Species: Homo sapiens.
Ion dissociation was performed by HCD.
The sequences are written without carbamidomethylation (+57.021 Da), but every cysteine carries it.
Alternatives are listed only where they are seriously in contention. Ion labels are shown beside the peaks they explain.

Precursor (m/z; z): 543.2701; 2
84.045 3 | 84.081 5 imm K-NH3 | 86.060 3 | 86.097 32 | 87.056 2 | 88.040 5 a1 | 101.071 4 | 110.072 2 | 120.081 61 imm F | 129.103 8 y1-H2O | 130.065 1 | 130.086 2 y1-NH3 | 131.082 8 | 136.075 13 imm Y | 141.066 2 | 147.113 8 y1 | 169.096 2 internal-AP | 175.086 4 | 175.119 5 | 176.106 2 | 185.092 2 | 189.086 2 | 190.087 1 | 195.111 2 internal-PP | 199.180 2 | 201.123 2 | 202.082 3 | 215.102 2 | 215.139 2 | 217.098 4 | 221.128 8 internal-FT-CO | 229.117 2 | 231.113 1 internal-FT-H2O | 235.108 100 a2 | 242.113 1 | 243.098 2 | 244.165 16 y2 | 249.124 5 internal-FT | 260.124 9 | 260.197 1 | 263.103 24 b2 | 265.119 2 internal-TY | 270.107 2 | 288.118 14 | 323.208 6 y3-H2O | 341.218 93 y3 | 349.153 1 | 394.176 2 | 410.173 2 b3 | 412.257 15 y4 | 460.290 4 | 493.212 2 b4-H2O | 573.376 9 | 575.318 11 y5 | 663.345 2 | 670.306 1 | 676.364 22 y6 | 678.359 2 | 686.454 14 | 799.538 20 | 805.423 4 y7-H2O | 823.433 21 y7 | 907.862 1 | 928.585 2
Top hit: DFFTYAPPK
Conf.: firm, 99%
Modified residues: none | Formula: C54H72N10O14 | Monoisotopic mass: 1084.5229 Da | Bond coverage: 7 of 8 | Taxon: Homo sapiens | Precursor neutral mass: 1084.526 Da